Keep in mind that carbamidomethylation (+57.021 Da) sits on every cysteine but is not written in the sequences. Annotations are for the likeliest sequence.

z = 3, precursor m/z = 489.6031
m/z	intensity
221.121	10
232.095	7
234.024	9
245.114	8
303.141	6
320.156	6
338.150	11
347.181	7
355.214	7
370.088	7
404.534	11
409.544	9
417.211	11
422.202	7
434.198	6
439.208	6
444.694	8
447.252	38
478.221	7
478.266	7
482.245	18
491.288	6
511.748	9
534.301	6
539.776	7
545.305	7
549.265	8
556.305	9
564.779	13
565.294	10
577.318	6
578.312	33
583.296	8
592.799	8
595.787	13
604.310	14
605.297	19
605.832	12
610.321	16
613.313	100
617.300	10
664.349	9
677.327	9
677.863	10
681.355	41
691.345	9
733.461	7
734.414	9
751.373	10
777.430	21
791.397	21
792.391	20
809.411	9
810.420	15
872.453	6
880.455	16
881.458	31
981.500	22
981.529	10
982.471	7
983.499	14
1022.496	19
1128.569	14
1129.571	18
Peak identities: y4 (447.252) | y5 (610.321) | y6 (681.355) | y7 (809.411) | y8 (880.455) | y9 (981.500) | y10 (1128.569) | y10^2 (564.779) | y11^2 (613.313) | y7-H2O (791.397) | y7-NH3 (792.391) | y9-H2O^2 (482.245) | y11-H2O^2 (604.310) | int. PFTA (417.211) | y10 M+1 (1129.571)
Call: IKPFTAQAYKDGK
Assignment confidence: 99%
Mods: none
Elemental formula: C68H107N17O19
Calculated monoisotopic mass: 1465.7929 Da
Mass error: -3.7 ppm
Share of listed intensity explained: 43%
Bonds covered: 8 of 12
Organism: Caulobacter vibrioides
Precursor neutral mass: 1465.787 Da
Cleavage: one end was not made by the enzyme

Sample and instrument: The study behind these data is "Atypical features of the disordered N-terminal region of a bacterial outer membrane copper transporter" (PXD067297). The sample is from Caulobacter vibrioides NA1000. Sample conditions: strain: NA1000; medium: PYE. Proteins were cut into peptides with trypsin. Source instrument: timsTOF Pro.